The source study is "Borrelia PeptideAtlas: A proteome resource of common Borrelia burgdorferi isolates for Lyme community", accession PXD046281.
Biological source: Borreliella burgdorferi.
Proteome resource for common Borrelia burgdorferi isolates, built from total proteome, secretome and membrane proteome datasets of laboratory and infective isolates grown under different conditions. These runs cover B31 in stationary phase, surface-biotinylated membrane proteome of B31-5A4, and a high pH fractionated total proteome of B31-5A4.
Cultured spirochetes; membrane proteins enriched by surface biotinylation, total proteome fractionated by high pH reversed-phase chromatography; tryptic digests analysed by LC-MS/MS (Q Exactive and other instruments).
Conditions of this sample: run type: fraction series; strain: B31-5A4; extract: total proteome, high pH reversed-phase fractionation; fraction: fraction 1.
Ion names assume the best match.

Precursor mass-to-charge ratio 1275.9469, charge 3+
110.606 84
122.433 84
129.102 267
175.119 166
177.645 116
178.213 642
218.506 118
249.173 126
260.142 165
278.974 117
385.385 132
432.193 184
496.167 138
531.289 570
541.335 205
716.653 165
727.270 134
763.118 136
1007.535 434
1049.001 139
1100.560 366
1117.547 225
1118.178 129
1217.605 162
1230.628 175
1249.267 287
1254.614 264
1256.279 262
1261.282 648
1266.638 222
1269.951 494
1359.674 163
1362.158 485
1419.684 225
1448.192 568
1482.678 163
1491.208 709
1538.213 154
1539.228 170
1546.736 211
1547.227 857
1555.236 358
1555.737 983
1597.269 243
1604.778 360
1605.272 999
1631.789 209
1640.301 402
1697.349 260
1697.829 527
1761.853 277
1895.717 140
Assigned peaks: nothing assigned
Candidate peptides: none found
Observed mass: 3824.819 Da